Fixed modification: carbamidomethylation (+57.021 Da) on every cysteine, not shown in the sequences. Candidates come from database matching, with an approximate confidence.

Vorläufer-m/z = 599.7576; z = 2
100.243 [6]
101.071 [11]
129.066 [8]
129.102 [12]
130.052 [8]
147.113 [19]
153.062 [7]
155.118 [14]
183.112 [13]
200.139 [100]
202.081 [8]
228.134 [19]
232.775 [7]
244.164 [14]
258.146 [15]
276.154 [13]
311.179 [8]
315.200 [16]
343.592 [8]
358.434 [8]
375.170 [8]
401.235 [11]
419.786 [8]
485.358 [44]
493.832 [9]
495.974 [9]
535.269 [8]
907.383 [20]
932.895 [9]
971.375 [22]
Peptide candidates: {"NIM[Oxidation]QM[Oxidation]SADEK": "90%"}
Mods: oxidation on M3 and oxidation on M5; Elemental formula: C46H79N13O20S2; Monoisotopic mass: 1197.5006 Da; Precursor error: +0.1 ppm; Explained intensity: 52%; Backbone bonds with an ion: 4 of 9; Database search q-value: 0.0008; Order taken from the database: N1-I2, Q4-D8
Matched peaks: 147.113 -> y1, 276.154 -> y2, 971.375 -> y8, 228.134 -> b2, 375.170 -> b3, 129.102 -> y1-H2O, 258.146 -> y2-H2O, 907.383 -> y8-CH4SO, 200.139 -> a2, 101.071 -> immonium Q

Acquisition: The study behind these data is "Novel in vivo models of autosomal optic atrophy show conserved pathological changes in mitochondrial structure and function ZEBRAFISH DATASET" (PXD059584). Sample organism: Danio rerio. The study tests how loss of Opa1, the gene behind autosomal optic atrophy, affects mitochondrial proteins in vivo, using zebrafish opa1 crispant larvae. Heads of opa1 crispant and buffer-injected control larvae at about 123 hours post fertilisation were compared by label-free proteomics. 25 larval heads lysed in LYSE buffer with beads and sonication; iST kit (PreOmics) digestion; C18 nano-LC (Ultimate 3000 RSLCnano) on Q Exactive, HCD; MaxQuant label-free quantification. Sample details: material: larval heads. The digesting enzyme was trypsin. The instrument used was Q Exactive. Fragment m/z values are singly charged equivalents where a charge could be assigned, and as recorded otherwise.